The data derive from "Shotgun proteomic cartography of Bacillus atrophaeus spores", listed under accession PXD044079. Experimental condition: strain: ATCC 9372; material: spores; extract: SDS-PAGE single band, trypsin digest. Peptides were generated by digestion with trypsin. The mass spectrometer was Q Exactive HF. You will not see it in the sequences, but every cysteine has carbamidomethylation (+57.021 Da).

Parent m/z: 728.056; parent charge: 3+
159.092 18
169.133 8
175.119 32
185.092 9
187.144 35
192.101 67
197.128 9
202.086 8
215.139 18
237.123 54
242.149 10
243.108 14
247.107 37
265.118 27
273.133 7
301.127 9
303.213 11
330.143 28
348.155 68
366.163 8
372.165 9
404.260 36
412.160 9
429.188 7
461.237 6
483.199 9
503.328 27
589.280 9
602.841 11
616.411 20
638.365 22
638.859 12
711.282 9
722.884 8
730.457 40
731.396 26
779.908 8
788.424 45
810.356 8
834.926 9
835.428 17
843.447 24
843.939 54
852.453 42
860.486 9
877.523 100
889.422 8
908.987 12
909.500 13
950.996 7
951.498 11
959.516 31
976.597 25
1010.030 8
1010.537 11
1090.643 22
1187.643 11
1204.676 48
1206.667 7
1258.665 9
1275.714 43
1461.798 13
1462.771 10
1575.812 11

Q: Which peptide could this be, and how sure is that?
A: YTTIQNWANNVFNLVTKR
Reliability: 99%

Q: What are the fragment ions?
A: 877.523 = y7; 348.155 = b3-H2O; 237.123 = a2; 843.939 = y14-NH3^2+; 1204.676 = y10; 788.424 = y13^2+; 1275.714 = y11; 852.453 = y14^2+; 730.457 = y6; 247.107 = b2-H2O; 404.260 = y3; 187.144 = int(TI-CO); 175.119 = y1; 959.516 = y16^2+; 265.118 = b2; 503.328 = y4; 731.396 = y12^2+; 976.597 = y8; 843.447 = y14-H2O^2+; 638.365 = y11^2+; 1090.643 = y9; 616.411 = y5; 159.092 = imm(W); 215.139 = int(TI); 243.108 = int(QN); 1461.798 = y12; 908.987 = y15^2+; 951.498 = y16-NH3^2+ iso1; 1187.643 = y10-NH3; 1575.812 = y13; 303.213 = y2; 602.841 = y10^2+; 1010.537 = y17^2+ iso1; 242.149 = int(IQ); 372.165 = int(NWA); 860.486 = y7-NH3; 1258.665 = y11-NH3; 301.127 = int(NW); 197.128 = int(TI-H2O); 889.422 = b7-H2O; 722.884 = y12-NH3^2+; 1010.030 = y17^2+; 366.163 = b3; 779.908 = y13-NH3^2+; 429.188 = int(QNW); 273.133 = int(NW-CO); 950.996 = y16-NH3^2+; 461.237 = b4-H2O

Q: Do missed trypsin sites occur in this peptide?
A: 1 altogether: after K17.

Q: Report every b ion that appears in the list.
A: b2 and b3.

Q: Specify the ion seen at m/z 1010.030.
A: m/z 1010.030: y17^2+, the last 17 residues (TTIQNWANNVFNLVTKR), charge 2+.